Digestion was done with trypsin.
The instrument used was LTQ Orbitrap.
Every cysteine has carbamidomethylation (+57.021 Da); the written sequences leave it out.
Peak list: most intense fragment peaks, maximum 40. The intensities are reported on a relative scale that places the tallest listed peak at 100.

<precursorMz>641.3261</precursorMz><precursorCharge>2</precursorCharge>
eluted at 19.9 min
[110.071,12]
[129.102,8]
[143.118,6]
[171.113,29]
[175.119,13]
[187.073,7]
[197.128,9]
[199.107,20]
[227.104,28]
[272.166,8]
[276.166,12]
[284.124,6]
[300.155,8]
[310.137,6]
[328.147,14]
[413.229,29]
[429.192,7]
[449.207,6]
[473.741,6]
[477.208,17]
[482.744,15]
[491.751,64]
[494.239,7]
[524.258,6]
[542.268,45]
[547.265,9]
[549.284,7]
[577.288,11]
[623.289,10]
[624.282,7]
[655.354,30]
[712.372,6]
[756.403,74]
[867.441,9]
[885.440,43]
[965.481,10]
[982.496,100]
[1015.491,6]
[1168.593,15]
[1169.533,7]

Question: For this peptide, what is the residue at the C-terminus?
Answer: Arginine (R).

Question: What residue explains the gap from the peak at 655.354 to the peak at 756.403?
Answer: The interval measures 101.049 and matches threonine (T), residue mass 101.048.

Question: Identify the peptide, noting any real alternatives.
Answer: LGEPETIEHTR
Confidence: almost certain

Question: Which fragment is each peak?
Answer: y1 = 175.119 | y2 = 276.166 | y3 = 413.229 | y4 = 542.268 | y5 = 655.354 | y6 = 756.403 | y7 = 885.440 | y8 = 982.496 | y8²⁺ = 491.751 | b2 = 171.113 | b3 = 300.155 | y4-H2O = 524.258 | y8-H2O²⁺ = 482.744 | y9-H2O²⁺ = 547.265 | a2 = 143.118 | int. GE = 187.073 | int. EP-CO = 199.107 | int. EP = 227.104 | int. GEP = 284.124 | imm H = 110.071

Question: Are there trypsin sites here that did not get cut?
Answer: The peptide contains none.

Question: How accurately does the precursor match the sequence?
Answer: Calculation gives m/z 641.3253, hence an error of +1.2 ppm.

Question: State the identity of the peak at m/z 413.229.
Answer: m/z 413.229 is identified as y3, representing the last 3 residues (HTR), charge 1+.